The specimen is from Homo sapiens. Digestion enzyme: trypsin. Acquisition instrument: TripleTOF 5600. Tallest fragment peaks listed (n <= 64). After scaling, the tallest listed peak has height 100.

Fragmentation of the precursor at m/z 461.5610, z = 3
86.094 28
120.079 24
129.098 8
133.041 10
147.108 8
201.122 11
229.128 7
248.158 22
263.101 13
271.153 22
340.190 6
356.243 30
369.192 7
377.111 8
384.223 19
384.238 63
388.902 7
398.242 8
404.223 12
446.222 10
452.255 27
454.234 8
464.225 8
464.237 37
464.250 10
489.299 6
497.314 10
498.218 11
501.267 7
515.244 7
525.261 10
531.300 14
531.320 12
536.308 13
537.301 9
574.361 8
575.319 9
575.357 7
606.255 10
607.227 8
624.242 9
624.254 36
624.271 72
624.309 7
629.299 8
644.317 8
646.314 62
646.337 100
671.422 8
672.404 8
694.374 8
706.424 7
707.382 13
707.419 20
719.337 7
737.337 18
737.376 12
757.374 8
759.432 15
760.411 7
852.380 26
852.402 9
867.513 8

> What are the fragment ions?
248.158 y2+ +TK
464.237 y4+ +TD
624.271 y5+ +C[+57.0215]
737.337 y6+ +L
852.380 y7+ +D
271.153 b2+ +RN
384.238 b3+ +I
531.300 b4+ +F
646.337 b5+ +D
446.222 y4-H2O+
606.255 y5-H2O+
719.337 y6-H2O+
629.299 b5-NH3+
356.243 a3+
263.101 int(FD)
86.094 immonium L/I
120.079 immonium F

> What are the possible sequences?
RNIFDLC[+57.0215]TDTK, secure

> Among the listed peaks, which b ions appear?
b2, b3, b4 and b5.

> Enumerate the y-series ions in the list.
y2, y4, y5, y6 and y7.

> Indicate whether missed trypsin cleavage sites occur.
Count: 1. Location: after R1.

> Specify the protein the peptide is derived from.
DDB1- and CUL4-associated factor 1 (DCAF1, Q9Y4B6), residues 1352 to 1362.